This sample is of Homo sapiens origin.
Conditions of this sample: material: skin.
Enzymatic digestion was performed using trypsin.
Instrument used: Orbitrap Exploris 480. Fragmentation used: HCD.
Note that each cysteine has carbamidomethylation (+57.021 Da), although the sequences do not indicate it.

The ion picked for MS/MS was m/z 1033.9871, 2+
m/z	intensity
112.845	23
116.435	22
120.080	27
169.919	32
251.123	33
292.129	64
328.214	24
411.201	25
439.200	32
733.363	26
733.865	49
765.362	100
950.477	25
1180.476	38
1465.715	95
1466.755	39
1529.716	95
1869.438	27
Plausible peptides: {"YGAFVPPELFGSEFFM(ox)GR": "60%"}
Explained peaks:
120.08 → imm(F)
292.13 → b3
411.20 → a4
439.20 → b4
733.36 → y13-64(2+)
765.36 → y13(2+)
1465.72 → y13-64
1529.72 → y13